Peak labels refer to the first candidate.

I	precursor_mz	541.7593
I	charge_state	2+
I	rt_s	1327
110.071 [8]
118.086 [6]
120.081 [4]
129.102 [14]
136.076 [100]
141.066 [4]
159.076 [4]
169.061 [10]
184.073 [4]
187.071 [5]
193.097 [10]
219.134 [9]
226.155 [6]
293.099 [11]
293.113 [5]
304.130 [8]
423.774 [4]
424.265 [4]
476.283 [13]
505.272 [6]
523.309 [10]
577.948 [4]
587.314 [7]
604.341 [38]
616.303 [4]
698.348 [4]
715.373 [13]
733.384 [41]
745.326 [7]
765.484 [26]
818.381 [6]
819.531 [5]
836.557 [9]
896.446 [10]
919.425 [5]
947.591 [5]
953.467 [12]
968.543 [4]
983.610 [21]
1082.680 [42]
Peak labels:
| m/z | ion |
|---|---|
| 118.086 | y1 |
| 219.134 | y2 |
| 476.283 | y4 |
| 604.341 | y5 |
| 733.384 | y6 |
| 896.446 | y7 |
| 953.467 | y8 |
| 187.071 | b2 |
| 587.314 | y5-NH3 |
| 715.373 | y6-H2O |
| 169.061 | b2-H2O |
| 745.326 | b6-H2O |
| 159.076 | a2 |
| 293.113 | internal-YE |
| 136.076 | imm(Y) |
Sequence: EGYEQRTTV
Chance of being right: 0.99
PTMs: none
Chemical formula: C45H71N13O18
Precursor mass error: +0.0 ppm
Cleavages seen: 7 of 8
Protein match: E3 ubiquitin-protein ligase SMURF1 (SMURF1, Q9HCE7)
Protein positions: 238-246
Protein's organism: Homo sapiens
Measured neutral mass: 1081.504 Da
Order not shown by the fragments: R6-T7

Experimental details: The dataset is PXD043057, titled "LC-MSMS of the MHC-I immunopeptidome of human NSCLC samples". The material is from Homo sapiens. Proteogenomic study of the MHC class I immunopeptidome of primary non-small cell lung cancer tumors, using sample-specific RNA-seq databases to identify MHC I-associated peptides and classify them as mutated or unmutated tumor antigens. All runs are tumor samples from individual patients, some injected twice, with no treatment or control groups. Sample conditions: material: lung tumor tissue; clinical group: non-small cell lung carcinoma; extract: MHC class I immunoprecipitation (W6/32), eluted peptides. No protease step here; the peptides were measured undigested. Run on orbitrap.